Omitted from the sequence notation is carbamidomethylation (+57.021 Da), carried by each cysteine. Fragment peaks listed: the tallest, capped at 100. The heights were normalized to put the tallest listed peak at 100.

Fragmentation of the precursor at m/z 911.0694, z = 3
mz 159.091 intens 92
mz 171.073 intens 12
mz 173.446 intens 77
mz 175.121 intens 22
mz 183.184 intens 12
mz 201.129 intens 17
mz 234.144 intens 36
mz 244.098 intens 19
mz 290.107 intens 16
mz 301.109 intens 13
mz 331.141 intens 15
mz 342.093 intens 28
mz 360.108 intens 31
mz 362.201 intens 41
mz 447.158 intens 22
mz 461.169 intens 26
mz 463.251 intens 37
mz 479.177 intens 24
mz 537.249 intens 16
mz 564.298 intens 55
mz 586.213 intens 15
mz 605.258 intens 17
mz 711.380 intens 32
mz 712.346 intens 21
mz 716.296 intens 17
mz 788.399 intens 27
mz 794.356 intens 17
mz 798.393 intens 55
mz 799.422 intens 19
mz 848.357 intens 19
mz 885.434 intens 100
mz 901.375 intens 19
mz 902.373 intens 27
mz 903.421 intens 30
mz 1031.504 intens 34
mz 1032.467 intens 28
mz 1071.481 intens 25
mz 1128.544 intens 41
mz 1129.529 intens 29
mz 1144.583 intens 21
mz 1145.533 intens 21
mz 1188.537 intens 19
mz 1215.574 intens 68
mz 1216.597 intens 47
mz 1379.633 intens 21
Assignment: EDDFLNNAM[Oxidation]SSLYSGWSSFTTGASK
Probability correct: 0.90
Other candidates: none
Theoretical neutral mass: 2730.1755 Da | Explained intensity: 50% | Backbone bonds with an ion: 11 of 24 | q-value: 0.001 | Protein: ADP-ribosylation factor GTPase-activating protein 1 (Arfgap1, Q9EPJ9) | Position in protein: 196-220 | Taxon: Mus musculus | Stretches of unproven order: E1-D3, F4-N7, A8-Y13, G15-W16, G22-A23, S24-K25
Identified fragments: {"159.091": "immonium W", "234.144": "y2", "331.141": "int. SGW", "342.093": "b3-H2O", "360.108": "b3", "362.201": "y4", "463.251": "y5", "564.298": "y6", "711.380": "y7", "716.296": "b6-H2O", "798.393": "y8", "848.357": "b7", "885.434": "y9", "901.375": "b8-H2O", "1128.544": "y11", "1215.574": "y12"}

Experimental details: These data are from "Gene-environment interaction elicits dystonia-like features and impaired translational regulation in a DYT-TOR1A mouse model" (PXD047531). Sample from Mus musculus. Tissue lysed in RIPA buffer, acetone precipitated, reduced and alkylated, separated by SDS-PAGE, each lane cut into 15 slices and digested in-gel with trypsin; nanoLC-MS/MS on Orbitrap Fusion, 30 min C18 gradient, HCD, data-dependent label-free acquisition. Experimental condition: material: cerebral cortex; treatment: naive (no nerve injury); fraction: 5. The protease here was trypsin. Data were collected with HCD fragmentation on Orbitrap Fusion.